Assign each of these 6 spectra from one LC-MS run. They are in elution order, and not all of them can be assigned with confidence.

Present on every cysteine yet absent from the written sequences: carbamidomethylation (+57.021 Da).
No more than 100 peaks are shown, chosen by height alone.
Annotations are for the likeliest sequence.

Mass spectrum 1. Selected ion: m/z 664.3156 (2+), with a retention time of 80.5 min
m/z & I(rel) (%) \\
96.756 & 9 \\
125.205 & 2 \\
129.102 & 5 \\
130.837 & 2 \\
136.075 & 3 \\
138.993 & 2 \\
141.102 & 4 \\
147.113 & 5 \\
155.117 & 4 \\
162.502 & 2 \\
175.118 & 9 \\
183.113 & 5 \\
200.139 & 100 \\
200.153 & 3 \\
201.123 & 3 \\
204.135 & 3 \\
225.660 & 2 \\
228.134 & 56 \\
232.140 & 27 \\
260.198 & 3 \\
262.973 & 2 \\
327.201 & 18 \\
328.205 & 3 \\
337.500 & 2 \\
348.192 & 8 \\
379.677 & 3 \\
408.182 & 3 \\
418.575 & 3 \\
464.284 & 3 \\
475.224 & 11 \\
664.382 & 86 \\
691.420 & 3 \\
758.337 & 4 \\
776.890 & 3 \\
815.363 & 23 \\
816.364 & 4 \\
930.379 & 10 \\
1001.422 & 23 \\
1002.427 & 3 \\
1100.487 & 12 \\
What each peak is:
* 175.118 = y(1) +R
* 232.140 = y(2) +G
* 475.224 = y(4) +QN(+0.98)
* 758.337 = y(7) +PAD
* 379.677 = y(7)^2+
* 815.363 = y(8) +G
* 408.182 = y(8)^2+
* 930.379 = y(9) +D
* 1001.422 = y(10) +A
* 1100.487 = y(11) +V
* 228.134 = b(2) +NI
* 327.201 = b(3) +V
* 200.139 = a(2)
* 328.205 = b(3) iso1
* 816.364 = y(8) iso1
* 1002.427 = y(10) iso1
Assignment: NIVADGPADQN(+0.98)GR
ID confidence: 0.98

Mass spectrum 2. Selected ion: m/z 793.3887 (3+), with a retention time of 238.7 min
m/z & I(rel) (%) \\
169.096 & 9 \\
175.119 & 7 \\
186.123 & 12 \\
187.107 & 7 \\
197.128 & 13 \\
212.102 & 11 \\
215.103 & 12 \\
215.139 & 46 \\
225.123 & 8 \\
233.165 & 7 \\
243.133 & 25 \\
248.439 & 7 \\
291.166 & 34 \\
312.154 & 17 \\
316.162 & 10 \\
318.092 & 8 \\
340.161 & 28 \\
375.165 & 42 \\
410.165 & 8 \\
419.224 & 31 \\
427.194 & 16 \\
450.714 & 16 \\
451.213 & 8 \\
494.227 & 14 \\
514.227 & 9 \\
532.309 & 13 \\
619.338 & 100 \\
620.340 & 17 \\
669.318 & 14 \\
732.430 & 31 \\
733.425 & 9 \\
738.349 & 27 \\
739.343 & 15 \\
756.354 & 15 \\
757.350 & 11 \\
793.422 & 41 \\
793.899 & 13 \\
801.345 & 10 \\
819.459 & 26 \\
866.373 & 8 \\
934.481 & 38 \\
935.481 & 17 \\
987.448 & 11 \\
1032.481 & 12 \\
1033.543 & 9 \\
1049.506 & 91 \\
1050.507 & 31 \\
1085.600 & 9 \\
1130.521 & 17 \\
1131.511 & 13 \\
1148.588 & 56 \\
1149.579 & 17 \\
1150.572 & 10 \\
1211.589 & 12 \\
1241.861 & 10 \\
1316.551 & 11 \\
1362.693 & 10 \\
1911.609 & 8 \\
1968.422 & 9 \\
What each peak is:
* 291.166 = y(3) +GSK
* 419.224 = y(4) +Q
* 532.309 = y(5) +I
* 619.338 = y(6) +S
* 732.430 = y(7) +I
* 819.459 = y(8) +S
* 934.481 = y(9) +D
* 1049.506 = y(10) +D
* 1148.588 = y(11) +V
* 243.133 = b(2) +EI
* 669.318 = b(6)
* 756.354 = b(7) +S
* 1130.521 = b(10) +PYN
* 1032.481 = y(10)-17
* 225.123 = b(2)-18
* 312.154 = b(3)-18
* 738.349 = b(7)-18
* 1211.589 = b(11)-18
* 215.139 = a(2)
* 187.107 = internal VD-28
* 212.102 = internal PN
* 215.103 = internal VD
* 318.092 = internal DDS
* 340.161 = internal PNQ
* 375.165 = internal PYN
* 427.194 = internal SPNQ
* 620.340 = y(6) iso1
* 935.481 = y(9) iso1
* 1050.507 = y(10) iso1
Assignment: EISPNQSPYNVVDDSISIQGSK picked at isotope +1
ID confidence: 0.99

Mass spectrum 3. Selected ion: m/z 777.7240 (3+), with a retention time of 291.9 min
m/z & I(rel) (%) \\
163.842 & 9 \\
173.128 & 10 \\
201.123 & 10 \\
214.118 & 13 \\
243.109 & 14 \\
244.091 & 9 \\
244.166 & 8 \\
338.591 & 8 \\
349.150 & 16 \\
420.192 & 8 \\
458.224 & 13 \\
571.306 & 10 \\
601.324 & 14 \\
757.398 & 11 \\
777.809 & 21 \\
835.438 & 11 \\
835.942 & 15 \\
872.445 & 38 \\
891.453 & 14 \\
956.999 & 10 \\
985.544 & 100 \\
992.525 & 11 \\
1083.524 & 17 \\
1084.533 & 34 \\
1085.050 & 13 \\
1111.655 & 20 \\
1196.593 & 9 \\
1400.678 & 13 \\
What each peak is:
* 1400.678 = y(12)
* 757.398 = y(13)^2+ +I
* 835.438 = y(15)^2+ +GV
* 1084.533 = y(20)^2+
* 349.150 = b(3) +YGQ
* 420.192 = b(4) +A
* 835.942 = y(15)^2+ iso1
Assignment: YGQANQGVITDGFN(+0.98)KLQTTFK
ID confidence: 0.65
Not ruled out: YGQANQGVITDGFNKLQ(+0.98)TTFK 0.10; something else 0.25
The fragments leave the site open.

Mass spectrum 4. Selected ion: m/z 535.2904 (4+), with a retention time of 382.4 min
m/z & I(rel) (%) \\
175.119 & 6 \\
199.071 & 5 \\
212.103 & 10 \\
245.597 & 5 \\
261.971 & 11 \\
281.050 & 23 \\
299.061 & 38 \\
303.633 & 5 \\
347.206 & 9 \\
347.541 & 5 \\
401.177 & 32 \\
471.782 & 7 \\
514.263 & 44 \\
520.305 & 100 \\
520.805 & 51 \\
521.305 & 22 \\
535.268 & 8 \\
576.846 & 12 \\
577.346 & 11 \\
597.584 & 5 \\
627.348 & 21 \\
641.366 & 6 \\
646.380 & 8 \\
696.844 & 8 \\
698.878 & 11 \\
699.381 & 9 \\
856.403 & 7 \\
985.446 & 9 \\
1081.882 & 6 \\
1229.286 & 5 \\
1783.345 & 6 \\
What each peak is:
* 175.119 = y(1) +R
* 471.782 = y(8)^2+
* 520.305 = y(9)^2+ +P
* 347.206 = y(9)^3+
* 576.846 = y(10)^2+ +I
* 641.366 = y(11)^2+ +E
* 698.878 = y(12)^2+ +D
* 401.177 = b(3) +RED
* 514.263 = b(4) +L
* 627.348 = b(5) +L
* 856.403 = b(7) +ND
* 985.446 = b(8) +E
* 212.103 = internal PN
* 347.541 = y(9)^3+ iso1
* 520.805 = y(9)^2+ iso1
* 521.305 = y(9)^2+ iso2
* 577.346 = y(10)^2+ iso1
* 699.381 = y(12)^2+ iso1
Assignment: REDLLNDEIPNIAEALRR picked at isotope +1
ID confidence: 0.99

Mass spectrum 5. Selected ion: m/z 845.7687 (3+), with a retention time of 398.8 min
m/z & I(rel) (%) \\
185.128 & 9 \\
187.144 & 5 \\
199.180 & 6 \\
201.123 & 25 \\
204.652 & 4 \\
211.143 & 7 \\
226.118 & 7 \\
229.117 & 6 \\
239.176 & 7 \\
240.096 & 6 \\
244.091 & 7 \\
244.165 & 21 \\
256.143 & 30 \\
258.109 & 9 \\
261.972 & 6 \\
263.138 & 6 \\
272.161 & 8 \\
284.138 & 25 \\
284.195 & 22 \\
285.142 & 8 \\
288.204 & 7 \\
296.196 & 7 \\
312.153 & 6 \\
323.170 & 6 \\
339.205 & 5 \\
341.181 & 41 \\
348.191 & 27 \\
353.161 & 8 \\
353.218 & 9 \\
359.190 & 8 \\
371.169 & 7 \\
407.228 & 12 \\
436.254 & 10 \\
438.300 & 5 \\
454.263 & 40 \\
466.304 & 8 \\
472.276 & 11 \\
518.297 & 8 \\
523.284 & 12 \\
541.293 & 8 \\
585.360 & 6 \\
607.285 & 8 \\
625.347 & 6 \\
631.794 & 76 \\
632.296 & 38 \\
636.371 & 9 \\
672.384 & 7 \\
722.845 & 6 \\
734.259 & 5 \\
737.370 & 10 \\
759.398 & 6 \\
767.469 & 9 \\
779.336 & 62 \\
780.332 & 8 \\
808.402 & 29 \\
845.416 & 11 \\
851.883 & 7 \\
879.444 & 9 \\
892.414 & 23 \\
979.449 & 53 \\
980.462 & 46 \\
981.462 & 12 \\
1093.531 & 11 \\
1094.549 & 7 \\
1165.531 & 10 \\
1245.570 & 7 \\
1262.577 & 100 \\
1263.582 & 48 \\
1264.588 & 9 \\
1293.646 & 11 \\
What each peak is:
* 607.285 = y(5)
* 779.336 = y(7) +GD
* 892.414 = y(8) +L
* 979.449 = y(9) +S
* 1165.531 = y(10) +W
* 1262.577 = y(11) +P
* 631.794 = y(11)^2+
* 272.161 = b(3) +SAI
* 359.190 = b(4) +S
* 472.276 = b(5) +L
* 585.360 = b(6) +L
* 672.384 = b(7) +S
* 1245.570 = y(11)-17
* 722.845 = y(13)-18^2+
* 341.181 = b(4)-18
* 454.263 = b(5)-18
* 767.469 = b(8)-18
* 244.165 = a(3)
* 185.128 = internal AI
* 201.123 = internal IS
* 211.143 = internal IP
* 256.143 = internal PW-28
* 284.138 = internal PW
* 353.161 = internal PWS-18
* 371.169 = internal PWS
* 285.142 = internal PW iso1
* 632.296 = y(11)^2+ iso1
* 1263.582 = y(11) iso1
* 1264.588 = y(11) iso2
Assignment: SAISLLSLESASIPWSLGDNSCVK picked at isotope +1
ID confidence: 0.90

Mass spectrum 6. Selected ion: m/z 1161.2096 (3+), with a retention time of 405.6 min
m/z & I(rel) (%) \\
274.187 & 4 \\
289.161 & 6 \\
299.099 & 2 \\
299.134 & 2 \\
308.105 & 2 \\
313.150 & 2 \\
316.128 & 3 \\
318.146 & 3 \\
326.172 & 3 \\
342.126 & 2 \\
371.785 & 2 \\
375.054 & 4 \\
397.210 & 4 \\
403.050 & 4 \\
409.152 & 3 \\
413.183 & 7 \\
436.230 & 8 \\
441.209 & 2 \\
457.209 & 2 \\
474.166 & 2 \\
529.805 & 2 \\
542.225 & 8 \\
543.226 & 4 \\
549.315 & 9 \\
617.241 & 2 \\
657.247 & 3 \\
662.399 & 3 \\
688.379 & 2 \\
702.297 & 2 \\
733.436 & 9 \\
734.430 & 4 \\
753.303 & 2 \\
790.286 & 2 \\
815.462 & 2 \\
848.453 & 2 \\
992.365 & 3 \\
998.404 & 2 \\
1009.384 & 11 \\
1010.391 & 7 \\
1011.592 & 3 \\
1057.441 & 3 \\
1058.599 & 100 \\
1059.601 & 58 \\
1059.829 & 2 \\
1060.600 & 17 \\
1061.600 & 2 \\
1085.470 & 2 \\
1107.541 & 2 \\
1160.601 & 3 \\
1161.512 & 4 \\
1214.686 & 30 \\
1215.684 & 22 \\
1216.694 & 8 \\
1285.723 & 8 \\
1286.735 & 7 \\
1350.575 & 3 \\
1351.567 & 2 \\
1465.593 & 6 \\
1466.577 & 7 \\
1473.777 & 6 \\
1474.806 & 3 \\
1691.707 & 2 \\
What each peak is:
* 289.161 = y(3) +GGR
* 436.230 = y(4) +F
* 549.315 = y(5) +L
* 662.399 = y(6) +I
* 733.436 = y(7) +A
* 848.453 = y(8) +D
* 1058.599 = y(10) +PI
* 529.805 = y(10)^2+
* 1214.686 = y(12) +GV
* 1285.723 = y(13) +A
* 308.105 = b(2) +FC
* 409.152 = b(3) +T
* 1009.384 = b(8)
* 1350.575 = b(11) +PIM
* 1465.593 = b(12) +D
* 1691.707 = b(14) +PE
* 992.365 = b(8)-17
* 313.150 = internal PSQ
* 316.128 = internal EW
* 326.172 = internal PID
* 342.126 = internal DPE
* 397.210 = internal PIDA
* 413.183 = internal PEW
* 441.209 = internal PSQQ
* 457.209 = internal PIMD
* 542.225 = internal PEWE
* 543.226 = internal PEWE iso1
* 1010.391 = b(8) iso1
* 1059.601 = y(10) iso1
* 1060.600 = y(10) iso2
* 1061.600 = y(10) iso3
* 1215.684 = y(12) iso1
* 1216.694 = y(12) iso2
* 1286.735 = y(13) iso1
* 1351.567 = b(11) iso1
Assignment: FCTPSQQCPIMDPEWESTAGVPIDAILFGGR picked at isotope +2
ID confidence: 0.99

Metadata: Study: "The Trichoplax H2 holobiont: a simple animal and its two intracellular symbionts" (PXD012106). Source organism: Trichoplax sp. H2. Conditions of this sample: material: whole animals. enzyme=trypsin. Fragmentation: HCD; instrument: Q Exactive.